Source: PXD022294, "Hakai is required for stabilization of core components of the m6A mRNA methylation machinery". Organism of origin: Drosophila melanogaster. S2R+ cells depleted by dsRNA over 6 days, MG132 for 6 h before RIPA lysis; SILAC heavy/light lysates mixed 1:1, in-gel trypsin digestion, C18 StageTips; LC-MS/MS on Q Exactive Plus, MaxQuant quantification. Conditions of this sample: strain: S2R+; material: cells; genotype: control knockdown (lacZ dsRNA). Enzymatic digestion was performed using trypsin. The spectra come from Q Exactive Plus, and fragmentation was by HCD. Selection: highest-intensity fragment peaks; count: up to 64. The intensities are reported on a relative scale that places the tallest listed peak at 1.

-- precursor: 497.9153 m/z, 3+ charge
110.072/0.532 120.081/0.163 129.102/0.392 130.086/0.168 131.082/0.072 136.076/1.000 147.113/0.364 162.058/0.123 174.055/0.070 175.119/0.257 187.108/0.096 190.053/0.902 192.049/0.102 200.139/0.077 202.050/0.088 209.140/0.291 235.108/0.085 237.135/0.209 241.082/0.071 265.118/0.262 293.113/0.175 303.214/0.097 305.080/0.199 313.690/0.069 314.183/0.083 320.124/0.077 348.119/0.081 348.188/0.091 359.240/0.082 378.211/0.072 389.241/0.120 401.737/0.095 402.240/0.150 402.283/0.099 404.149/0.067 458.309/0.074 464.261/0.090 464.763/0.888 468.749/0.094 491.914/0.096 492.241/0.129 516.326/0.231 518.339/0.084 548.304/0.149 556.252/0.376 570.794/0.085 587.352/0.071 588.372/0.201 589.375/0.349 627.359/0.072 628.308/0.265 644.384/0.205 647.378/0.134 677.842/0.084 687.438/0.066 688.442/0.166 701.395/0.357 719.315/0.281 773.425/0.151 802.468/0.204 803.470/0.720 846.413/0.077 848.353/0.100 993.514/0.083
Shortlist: {"HVDFGYEQNVKR": 0.99}
Molecular formula: C66H98N20O20; Monoisotopic mass: 1490.7266 Da; Precursor mass error: -1.7 ppm; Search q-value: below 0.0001; Protein match: Protein tudor (tud, P25823); Position in protein: 672-683; Taxon: Drosophila melanogaster; Order not fixed by the main ion series: none
Peak annotations: [(136.08, "immonium Y"), (110.07, "immonium H"), (556.25, "b5"), (209.14, "a2"), (719.32, "b6"), (628.31, "y10^2"), (175.12, "y1"), (516.33, "y4"), (237.14, "b2"), (644.38, "y5"), (120.08, "immonium F"), (773.43, "y6"), (492.24, "prec-17^3"), (848.35, "b7"), (402.28, "y3"), (303.21, "y2"), (491.91, "prec-18^3"), (468.75, "y7^2"), (570.79, "y9^2"), (677.84, "y11^2"), (314.18, "y5-17^2"), (993.51, "y8"), (320.12, "int(DFG)"), (378.21, "y6-18^2"), (627.36, "y5-17")]